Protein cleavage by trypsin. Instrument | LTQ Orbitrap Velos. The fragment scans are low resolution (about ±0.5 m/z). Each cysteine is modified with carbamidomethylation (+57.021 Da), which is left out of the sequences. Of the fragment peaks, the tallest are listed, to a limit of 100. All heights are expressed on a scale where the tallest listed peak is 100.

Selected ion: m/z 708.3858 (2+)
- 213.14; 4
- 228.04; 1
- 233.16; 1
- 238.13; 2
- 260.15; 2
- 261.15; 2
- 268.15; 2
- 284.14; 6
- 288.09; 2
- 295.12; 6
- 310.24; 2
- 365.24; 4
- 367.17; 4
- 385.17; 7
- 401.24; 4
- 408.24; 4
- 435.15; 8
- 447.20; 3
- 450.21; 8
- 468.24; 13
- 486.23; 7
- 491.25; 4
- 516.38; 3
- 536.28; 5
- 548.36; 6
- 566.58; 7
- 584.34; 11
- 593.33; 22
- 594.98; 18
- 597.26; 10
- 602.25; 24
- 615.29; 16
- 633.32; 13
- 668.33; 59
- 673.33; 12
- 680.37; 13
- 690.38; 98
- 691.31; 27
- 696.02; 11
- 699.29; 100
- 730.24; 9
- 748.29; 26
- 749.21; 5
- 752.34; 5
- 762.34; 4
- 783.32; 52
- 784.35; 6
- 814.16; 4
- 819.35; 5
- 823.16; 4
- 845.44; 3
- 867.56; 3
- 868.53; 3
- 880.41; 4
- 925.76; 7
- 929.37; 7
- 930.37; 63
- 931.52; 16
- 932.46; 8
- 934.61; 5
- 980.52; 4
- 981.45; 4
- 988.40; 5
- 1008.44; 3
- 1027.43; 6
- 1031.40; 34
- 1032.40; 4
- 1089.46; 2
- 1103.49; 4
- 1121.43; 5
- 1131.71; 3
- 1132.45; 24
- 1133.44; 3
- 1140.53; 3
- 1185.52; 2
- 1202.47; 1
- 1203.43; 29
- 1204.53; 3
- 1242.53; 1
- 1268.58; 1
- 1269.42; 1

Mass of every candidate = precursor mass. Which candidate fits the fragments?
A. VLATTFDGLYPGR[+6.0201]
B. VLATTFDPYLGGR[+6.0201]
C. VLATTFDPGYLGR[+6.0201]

B; VLATTFDPYLGGR[+6.0201]. b and y ions matched to peaks: 16 for A, 21 for B and 17 for C.

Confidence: high, 99%
Annotation: {"238.13": "y(2)", "295.12": "y(3)", "408.24": "y(4)", "668.33": "y(6)", "783.32": "y(7)", "930.37": "y(8)", "1031.40": "y(9)", "1132.45": "y(10)", "1203.43": "y(11)", "602.25": "y(11) 2+", "213.14": "b(2)", "284.14": "b(3)", "385.17": "b(4)", "486.23": "b(5)", "633.32": "b(6)", "748.29": "b(7)", "845.44": "b(8)", "1008.44": "b(9)", "1121.43": "b(10)", "1185.52": "y(11)-H2O", "593.33": "y(11)-H2O 2+", "367.17": "b(4)-H2O", "468.24": "b(5)-H2O", "615.29": "b(6)-H2O", "730.24": "b(7)-H2O", "1103.49": "b(10)-H2O", "699.29": "precursor-H2O 2+", "749.21": "b(7) 13C", "784.35": "y(7) 13C", "931.52": "y(8) 13C", "1032.40": "y(9) 13C", "1133.44": "y(10) 13C", "1204.53": "y(11) 13C"}